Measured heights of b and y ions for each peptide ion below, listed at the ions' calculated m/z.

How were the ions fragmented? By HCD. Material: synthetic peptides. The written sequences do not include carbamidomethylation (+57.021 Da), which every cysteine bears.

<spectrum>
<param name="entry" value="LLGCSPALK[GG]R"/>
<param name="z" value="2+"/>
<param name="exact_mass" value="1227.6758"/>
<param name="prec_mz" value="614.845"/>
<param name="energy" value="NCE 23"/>
<ms2>
  <Peak mz="175.119" intensity="130" label="y1"/>
  <Peak mz="227.175" intensity="390" label="b2"/>
  <Peak mz="284.197" intensity="130" label="b3"/>
  <Peak mz="417.257" intensity="80" label="y2"/>
  <Peak mz="444.228" intensity="180" label="b4"/>
  <Peak mz="473.250" intensity="140" label="y7²⁺"/>
  <Peak mz="501.761" intensity="659" label="y8²⁺"/>
  <Peak mz="531.260" intensity="130" label="b5"/>
  <Peak mz="558.303" intensity="430" label="y9²⁺"/>
  <Peak mz="698.431" intensity="749" label="y5"/>
  <Peak mz="785.463" intensity="569" label="y6"/>
  <Peak mz="945.493" intensity="150" label="y7"/>
  <Peak mz="1002.515" intensity="999" label="y8"/>
  <Peak mz="1054.571" intensity="130" label="b9"/>
</ms2>
</spectrum>

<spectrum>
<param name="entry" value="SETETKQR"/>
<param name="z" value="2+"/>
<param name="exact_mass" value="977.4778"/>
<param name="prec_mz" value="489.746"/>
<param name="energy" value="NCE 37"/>
<ms2>
  <Peak mz="175.119" intensity="450" label="y1"/>
  <Peak mz="217.082" intensity="480" label="b2"/>
  <Peak mz="303.178" intensity="160" label="y2"/>
  <Peak mz="381.709" intensity="190" label="y6²⁺"/>
  <Peak mz="431.272" intensity="120" label="y3"/>
  <Peak mz="532.320" intensity="899" label="y4"/>
  <Peak mz="661.363" intensity="340" label="y5"/>
  <Peak mz="762.410" intensity="999" label="y6"/>
</ms2>
</spectrum>

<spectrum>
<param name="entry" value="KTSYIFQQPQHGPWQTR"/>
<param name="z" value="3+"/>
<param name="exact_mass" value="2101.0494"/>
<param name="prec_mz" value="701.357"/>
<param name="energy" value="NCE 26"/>
<ms2>
  <Peak mz="175.119" intensity="70" label="y1"/>
  <Peak mz="230.150" intensity="130" label="b2"/>
  <Peak mz="434.732" intensity="20" label="b7²⁺"/>
  <Peak mz="441.222" intensity="140" label="y7²⁺"/>
  <Peak mz="480.245" intensity="30" label="b4"/>
  <Peak mz="553.778" intensity="440" label="y9²⁺"/>
  <Peak mz="593.329" intensity="150" label="b5"/>
  <Peak mz="617.807" intensity="30" label="y10²⁺"/>
  <Peak mz="679.846" intensity="220" label="b11²⁺"/>
  <Peak mz="681.837" intensity="70" label="y11²⁺"/>
  <Peak mz="687.357" intensity="200" label="y5"/>
  <Peak mz="708.357" intensity="140" label="b12²⁺"/>
  <Peak mz="740.398" intensity="90" label="b6"/>
  <Peak mz="744.379" intensity="529" label="y6"/>
  <Peak mz="755.371" intensity="450" label="y12²⁺"/>
  <Peak mz="811.913" intensity="320" label="y13²⁺"/>
  <Peak mz="868.456" intensity="110" label="b7"/>
  <Peak mz="881.438" intensity="220" label="y7"/>
  <Peak mz="893.445" intensity="280" label="y14²⁺"/>
  <Peak mz="936.961" intensity="819" label="y15²⁺"/>
  <Peak mz="987.484" intensity="999" label="y16²⁺"/>
  <Peak mz="996.515" intensity="180" label="b8"/>
  <Peak mz="1093.568" intensity="30" label="b9"/>
  <Peak mz="1106.549" intensity="290" label="y9"/>
  <Peak mz="1221.626" intensity="80" label="b10"/>
  <Peak mz="1234.608" intensity="30" label="y10"/>
</ms2>
</spectrum>

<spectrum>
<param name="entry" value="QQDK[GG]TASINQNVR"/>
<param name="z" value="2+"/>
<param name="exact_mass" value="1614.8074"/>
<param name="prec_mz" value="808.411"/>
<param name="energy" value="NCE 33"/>
<ms2>
  <Peak mz="175.119" intensity="150" label="y1"/>
  <Peak mz="257.124" intensity="80" label="b2"/>
  <Peak mz="274.187" intensity="60" label="y2"/>
  <Peak mz="372.151" intensity="70" label="b3"/>
  <Peak mz="388.230" intensity="90" label="y3"/>
  <Peak mz="516.289" intensity="110" label="y4"/>
  <Peak mz="622.839" intensity="30" label="y10²⁺"/>
  <Peak mz="630.332" intensity="470" label="y5"/>
  <Peak mz="743.416" intensity="320" label="y6"/>
  <Peak mz="830.448" intensity="799" label="y7"/>
  <Peak mz="901.485" intensity="929" label="y8"/>
  <Peak mz="1002.533" intensity="999" label="y9"/>
  <Peak mz="1244.671" intensity="160" label="y10"/>
  <Peak mz="1359.698" intensity="300" label="y11"/>
</ms2>
</spectrum>

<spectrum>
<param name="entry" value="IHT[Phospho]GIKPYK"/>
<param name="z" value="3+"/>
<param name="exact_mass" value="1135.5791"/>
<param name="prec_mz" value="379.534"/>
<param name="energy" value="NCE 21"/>
<ms2>
  <Peak mz="147.113" intensity="70" label="y1"/>
  <Peak mz="204.118" intensity="40" label="y3²⁺"/>
  <Peak mz="251.150" intensity="130" label="b2"/>
  <Peak mz="268.166" intensity="40" label="y4²⁺"/>
  <Peak mz="310.176" intensity="20" label="y2"/>
  <Peak mz="353.218" intensity="110" label="y6²⁺"/>
  <Peak mz="365.686" intensity="10" label="b6²⁺"/>
  <Peak mz="407.229" intensity="270" label="y3"/>
  <Peak mz="432.164" intensity="20" label="b3"/>
  <Peak mz="443.725" intensity="40" label="y7²⁺"/>
  <Peak mz="489.186" intensity="40" label="b4"/>
  <Peak mz="495.744" intensity="120" label="b8²⁺"/>
  <Peak mz="512.255" intensity="999" label="y8²⁺"/>
  <Peak mz="535.324" intensity="30" label="y4"/>
  <Peak mz="602.270" intensity="80" label="b5"/>
  <Peak mz="705.429" intensity="20" label="y6"/>
  <Peak mz="730.365" intensity="10" label="b6"/>
</ms2>
</spectrum>

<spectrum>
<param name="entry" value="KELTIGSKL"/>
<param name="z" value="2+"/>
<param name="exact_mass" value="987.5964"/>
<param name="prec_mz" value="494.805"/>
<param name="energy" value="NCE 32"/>
<ms2>
  <Peak mz="132.102" intensity="261" label="y1"/>
  <Peak mz="258.145" intensity="304" label="b2"/>
  <Peak mz="260.197" intensity="608" label="y2"/>
  <Peak mz="347.229" intensity="261" label="y3"/>
  <Peak mz="371.229" intensity="348" label="b3"/>
  <Peak mz="404.250" intensity="782" label="y4"/>
  <Peak mz="429.258" intensity="87" label="b8²⁺"/>
  <Peak mz="472.277" intensity="261" label="b4"/>
  <Peak mz="517.334" intensity="478" label="y5"/>
  <Peak mz="585.361" intensity="304" label="b5"/>
  <Peak mz="618.382" intensity="825" label="y6"/>
  <Peak mz="642.382" intensity="217" label="b6"/>
  <Peak mz="729.414" intensity="565" label="b7"/>
  <Peak mz="731.466" intensity="999" label="y7"/>
  <Peak mz="857.509" intensity="174" label="b8"/>
  <Peak mz="860.509" intensity="912" label="y8"/>
</ms2>
</spectrum>

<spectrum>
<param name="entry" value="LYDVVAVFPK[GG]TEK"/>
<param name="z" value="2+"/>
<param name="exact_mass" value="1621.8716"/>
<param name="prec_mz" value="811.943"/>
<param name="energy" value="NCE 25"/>
<ms2>
  <Peak mz="147.113" intensity="20" label="y1"/>
  <Peak mz="277.155" intensity="70" label="b2"/>
  <Peak mz="377.203" intensity="30" label="y3"/>
  <Peak mz="392.182" intensity="420" label="b3"/>
  <Peak mz="491.250" intensity="340" label="b4"/>
  <Peak mz="566.822" intensity="30" label="y9²⁺"/>
  <Peak mz="590.318" intensity="170" label="b5"/>
  <Peak mz="619.341" intensity="30" label="y4"/>
  <Peak mz="661.356" intensity="250" label="b6"/>
  <Peak mz="673.869" intensity="50" label="y11²⁺"/>
  <Peak mz="674.369" intensity="50" label="b11²⁺"/>
  <Peak mz="716.394" intensity="460" label="y5"/>
  <Peak mz="755.401" intensity="20" label="y12²⁺"/>
  <Peak mz="760.424" intensity="150" label="b7"/>
  <Peak mz="863.462" intensity="809" label="y6"/>
  <Peak mz="907.492" intensity="70" label="b8"/>
  <Peak mz="962.531" intensity="480" label="y7"/>
  <Peak mz="1033.568" intensity="999" label="y8"/>
  <Peak mz="1132.636" intensity="629" label="y9"/>
  <Peak mz="1231.704" intensity="80" label="y10"/>
  <Peak mz="1346.731" intensity="130" label="y11"/>
</ms2>
</spectrum>

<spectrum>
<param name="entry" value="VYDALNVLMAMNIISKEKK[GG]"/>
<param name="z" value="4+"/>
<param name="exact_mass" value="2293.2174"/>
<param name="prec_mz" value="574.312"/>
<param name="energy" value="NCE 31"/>
<ms2>
  <Peak mz="261.156" intensity="90" label="y1"/>
  <Peak mz="263.139" intensity="30" label="b2"/>
  <Peak mz="378.166" intensity="40" label="b3"/>
  <Peak mz="389.251" intensity="30" label="y2"/>
  <Peak mz="449.203" intensity="70" label="b4"/>
  <Peak mz="537.319" intensity="90" label="y8²⁺"/>
  <Peak mz="562.287" intensity="80" label="b5"/>
  <Peak mz="602.840" intensity="200" label="y9²⁺"/>
  <Peak mz="638.358" intensity="549" label="y10²⁺"/>
  <Peak mz="676.330" intensity="250" label="b6"/>
  <Peak mz="703.878" intensity="999" label="y11²⁺"/>
  <Peak mz="733.420" intensity="160" label="y5"/>
  <Peak mz="760.420" intensity="410" label="y12²⁺"/>
  <Peak mz="775.398" intensity="200" label="b7"/>
  <Peak mz="809.955" intensity="100" label="y13²⁺"/>
  <Peak mz="846.504" intensity="170" label="y6"/>
  <Peak mz="866.976" intensity="100" label="y14²⁺"/>
  <Peak mz="1073.631" intensity="50" label="y8"/>
</ms2>
</spectrum>

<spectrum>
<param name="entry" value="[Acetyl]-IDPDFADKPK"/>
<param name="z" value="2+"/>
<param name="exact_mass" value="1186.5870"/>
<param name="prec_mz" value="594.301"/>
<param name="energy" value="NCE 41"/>
<ms2>
  <Peak mz="147.113" intensity="150" label="y1"/>
  <Peak mz="244.166" intensity="999" label="y2"/>
  <Peak mz="271.129" intensity="130" label="b2"/>
  <Peak mz="353.200" intensity="20" label="y6²⁺"/>
  <Peak mz="372.261" intensity="549" label="y3"/>
  <Peak mz="459.240" intensity="460" label="y8²⁺"/>
  <Peak mz="487.287" intensity="260" label="y4"/>
  <Peak mz="516.753" intensity="40" label="y9²⁺"/>
  <Peak mz="558.325" intensity="519" label="y5"/>
  <Peak mz="705.393" intensity="659" label="y6"/>
  <Peak mz="820.420" intensity="619" label="y7"/>
  <Peak mz="917.473" intensity="410" label="y8"/>
  <Peak mz="1032.500" intensity="90" label="y9"/>
</ms2>
</spectrum>

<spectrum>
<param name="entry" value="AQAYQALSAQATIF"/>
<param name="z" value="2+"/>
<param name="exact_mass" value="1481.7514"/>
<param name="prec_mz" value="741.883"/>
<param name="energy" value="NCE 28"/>
<ms2>
  <Peak mz="136.074" intensity="160" label="immonium Y"/>
  <Peak mz="166.086" intensity="260" label="y1"/>
  <Peak mz="200.103" intensity="799" label="b2"/>
  <Peak mz="271.140" intensity="789" label="b3"/>
  <Peak mz="279.170" intensity="849" label="y2"/>
  <Peak mz="434.203" intensity="609" label="b4"/>
  <Peak mz="562.262" intensity="539" label="b5"/>
  <Peak mz="633.299" intensity="380" label="b6"/>
  <Peak mz="746.383" intensity="999" label="b7"/>
  <Peak mz="833.415" intensity="410" label="b8"/>
  <Peak mz="904.452" intensity="380" label="b9"/>
  <Peak mz="1032.511" intensity="420" label="b10"/>
  <Peak mz="1204.596" intensity="310" label="b12"/>
</ms2>
</spectrum>